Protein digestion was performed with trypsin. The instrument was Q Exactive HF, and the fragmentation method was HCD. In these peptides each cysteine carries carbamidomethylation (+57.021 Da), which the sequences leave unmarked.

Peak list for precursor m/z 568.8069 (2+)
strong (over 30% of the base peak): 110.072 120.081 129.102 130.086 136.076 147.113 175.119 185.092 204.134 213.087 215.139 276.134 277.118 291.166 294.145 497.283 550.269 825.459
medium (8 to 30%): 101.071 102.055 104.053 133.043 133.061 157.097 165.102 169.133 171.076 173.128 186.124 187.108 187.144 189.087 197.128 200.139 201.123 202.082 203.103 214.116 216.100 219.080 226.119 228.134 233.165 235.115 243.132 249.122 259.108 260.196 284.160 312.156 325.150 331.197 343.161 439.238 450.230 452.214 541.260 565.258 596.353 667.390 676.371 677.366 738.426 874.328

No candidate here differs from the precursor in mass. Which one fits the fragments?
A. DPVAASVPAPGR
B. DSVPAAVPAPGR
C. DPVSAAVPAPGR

C fits best. Match counts for b and y ions: 7 for A, 6 for B and 9 for C.

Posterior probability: 99%
Ions assigned: {"175.119": "y1", "185.092": "a2", "213.087": "b2", "226.119": "internal-APG", "284.160": "a3", "294.145": "b3-H2O", "312.156": "b3", "452.214": "b5-H2O", "497.283": "y5", "541.260": "b6", "596.353": "y6", "667.390": "y7", "738.426": "y8", "825.459": "y9"}